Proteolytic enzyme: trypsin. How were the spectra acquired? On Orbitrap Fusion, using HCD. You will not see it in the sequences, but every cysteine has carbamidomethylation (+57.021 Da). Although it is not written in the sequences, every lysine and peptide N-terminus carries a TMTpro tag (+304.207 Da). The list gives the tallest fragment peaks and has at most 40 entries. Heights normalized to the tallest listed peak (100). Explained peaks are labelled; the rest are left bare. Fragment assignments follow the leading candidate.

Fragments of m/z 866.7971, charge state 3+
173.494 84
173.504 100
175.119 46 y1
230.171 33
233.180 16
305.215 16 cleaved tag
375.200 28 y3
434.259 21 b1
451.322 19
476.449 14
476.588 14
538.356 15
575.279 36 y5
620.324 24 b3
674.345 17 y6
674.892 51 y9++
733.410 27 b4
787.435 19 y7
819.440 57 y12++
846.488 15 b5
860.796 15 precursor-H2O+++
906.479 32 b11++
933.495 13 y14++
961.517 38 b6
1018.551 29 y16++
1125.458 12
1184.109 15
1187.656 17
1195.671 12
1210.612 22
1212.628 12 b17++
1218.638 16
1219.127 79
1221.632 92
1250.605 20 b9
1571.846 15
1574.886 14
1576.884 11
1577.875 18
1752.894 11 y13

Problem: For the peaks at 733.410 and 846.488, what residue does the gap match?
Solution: Taking the difference yields 113.078, in agreement with leucine or isoleucine (L/I), residue mass 113.084.

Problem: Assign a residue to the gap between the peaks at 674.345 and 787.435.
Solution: Observed difference: 113.090. Matching residue: leucine or isoleucine (L/I). Residue mass: 113.084.

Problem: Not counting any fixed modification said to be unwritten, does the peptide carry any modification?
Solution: No, nothing to report.

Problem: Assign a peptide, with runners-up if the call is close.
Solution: EEGIIDSSDKEIVAEAER (high)

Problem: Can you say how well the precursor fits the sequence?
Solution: Calculated m/z: 866.7967; error: +0.5 ppm.

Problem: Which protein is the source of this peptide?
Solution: Eukaryotic translation initiation factor 5 (Eif5, P59325), residues 250 to 267.